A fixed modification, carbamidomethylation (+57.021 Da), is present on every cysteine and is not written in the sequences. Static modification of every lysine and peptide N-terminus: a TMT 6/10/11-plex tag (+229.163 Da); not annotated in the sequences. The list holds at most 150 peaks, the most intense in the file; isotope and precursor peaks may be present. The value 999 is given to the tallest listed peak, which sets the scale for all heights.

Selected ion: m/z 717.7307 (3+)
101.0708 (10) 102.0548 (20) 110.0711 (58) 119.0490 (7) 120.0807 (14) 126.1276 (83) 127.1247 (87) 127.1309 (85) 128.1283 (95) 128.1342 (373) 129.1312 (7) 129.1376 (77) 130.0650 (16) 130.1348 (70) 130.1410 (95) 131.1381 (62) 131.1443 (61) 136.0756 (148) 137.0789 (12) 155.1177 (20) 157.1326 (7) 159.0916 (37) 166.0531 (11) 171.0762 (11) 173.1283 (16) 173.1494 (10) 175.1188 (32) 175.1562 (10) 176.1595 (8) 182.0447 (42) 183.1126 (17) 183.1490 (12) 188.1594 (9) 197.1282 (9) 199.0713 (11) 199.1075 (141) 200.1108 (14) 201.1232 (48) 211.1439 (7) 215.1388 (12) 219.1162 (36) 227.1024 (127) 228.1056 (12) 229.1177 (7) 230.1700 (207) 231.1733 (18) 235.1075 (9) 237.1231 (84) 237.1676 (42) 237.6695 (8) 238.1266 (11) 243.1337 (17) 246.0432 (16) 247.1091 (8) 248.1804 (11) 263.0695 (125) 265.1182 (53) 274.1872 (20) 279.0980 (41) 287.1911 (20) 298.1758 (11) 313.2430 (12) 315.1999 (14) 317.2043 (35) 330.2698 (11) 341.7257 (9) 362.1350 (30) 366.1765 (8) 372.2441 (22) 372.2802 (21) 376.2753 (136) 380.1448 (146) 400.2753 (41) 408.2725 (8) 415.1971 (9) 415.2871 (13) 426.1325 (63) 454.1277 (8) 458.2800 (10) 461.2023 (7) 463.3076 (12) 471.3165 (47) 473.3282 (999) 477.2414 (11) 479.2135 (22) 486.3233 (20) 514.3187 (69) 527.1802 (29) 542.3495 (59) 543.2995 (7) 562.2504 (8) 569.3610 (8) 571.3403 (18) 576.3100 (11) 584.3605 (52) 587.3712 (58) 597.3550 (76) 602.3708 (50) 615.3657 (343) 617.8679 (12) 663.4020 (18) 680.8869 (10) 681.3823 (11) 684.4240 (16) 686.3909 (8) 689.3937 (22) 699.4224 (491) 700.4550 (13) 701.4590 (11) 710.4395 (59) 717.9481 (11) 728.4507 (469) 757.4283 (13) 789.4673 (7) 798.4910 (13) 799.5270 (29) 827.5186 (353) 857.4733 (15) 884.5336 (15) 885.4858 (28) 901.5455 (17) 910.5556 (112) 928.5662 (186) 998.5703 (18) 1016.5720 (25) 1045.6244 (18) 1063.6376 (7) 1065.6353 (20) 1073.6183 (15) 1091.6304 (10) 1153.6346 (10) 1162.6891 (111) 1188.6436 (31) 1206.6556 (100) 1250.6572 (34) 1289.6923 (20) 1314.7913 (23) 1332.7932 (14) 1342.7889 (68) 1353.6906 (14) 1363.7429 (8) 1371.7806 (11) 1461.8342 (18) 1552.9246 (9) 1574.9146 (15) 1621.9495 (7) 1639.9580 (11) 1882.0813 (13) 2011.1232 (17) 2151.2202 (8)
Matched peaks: 376.2753: y1 | 473.3282: y2 | 237.1676: y2²⁺ | 602.3708: y3 | 699.4224: y4 | 798.4910: y5 | 287.1911: b1 | 400.2753: b2 | 514.3187: b3 | 615.3657: b4 | 728.4507: b5 | 827.5186: b6 | 928.5662: b7 | 1091.6304: b8 | 1206.6556: b9 | 1353.6906: b10 | 584.3605: y3-H2O | 597.3550: b4-H2O | 710.4395: b5-H2O | 910.5556: b7-H2O | 1073.6183: b8-H2O | 1188.6436: b9-H2O | 1289.6923: b10-CH4SO | 372.2802: a2 | 486.3233: a3 | 587.3712: a4 | 700.4550: a5 | 799.5270: a6 | 1063.6376: a8 | 173.1283: internal VT-CO | 183.1126: internal VT-H2O | 197.1282: internal VP | 199.1075: internal PE-CO | 201.1232: internal VT | 215.1388: internal TL | 219.1162: internal M[Oxidation]V-CO | 227.1024: internal PE | 237.1231: internal TY-CO | 247.1091: internal M[Oxidation]V | 263.0695: internal DM[Oxidation] | 265.1182: internal TY | 279.0980: internal YD | 362.1350: internal DM[Oxidation]V | 380.1448: internal TYD | 426.1325: internal YDM[Oxidation] | 479.2135: internal VTYD | 527.1802: internal TYDM[Oxidation] | 102.0548: E immonium | 136.0756: Y immonium | 230.1700: cleaved tag | 126.1276: tag reporter | 127.1247: tag reporter | 127.1309: tag reporter | 128.1283: tag reporter | 128.1342: tag reporter | 129.1312: tag reporter | 129.1376: tag reporter | 130.1348: tag reporter | 130.1410: tag reporter | 131.1381: tag reporter | 131.1443: tag reporter | 137.0789: Y immonium M+1 | 200.1108: internal PE-CO M+1 | 228.1056: internal PE M+1 | 231.1733: cleaved tag M+1 | 237.6695: y2²⁺ M+1 | 238.1266: internal TY-CO M+1 | 701.4590: a5 M+1
Peptide matches:
* GINTLVTYDM[Oxidation]VPEPK [very strong]
Modified residues: oxidation on M10 | Chemical formula: C91[13C]8H161N19[15N]2O29S | Mass error: +0.2 ppm | Intensity explained: 82% | Cleavages seen: 14 of 14 | Protein match: Cytochrome c oxidase subunit 5A, mitochondrial (COX5A, P20674) | Location: 73-87 | Taxon: Homo sapiens

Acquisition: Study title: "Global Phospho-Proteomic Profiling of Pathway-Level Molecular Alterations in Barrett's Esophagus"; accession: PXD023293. The biological source of the sample is Homo sapiens. Conditions of this sample: material: esophageal biopsy; multiplexed: Barrett's esophagus, paired adjacent normal and non-Barrett's control biopsies. enzyme=trypsin. These spectra were measured on Q Exactive HF-X. Fragment m/z values are singly charged equivalents where a charge could be assigned, and as recorded otherwise.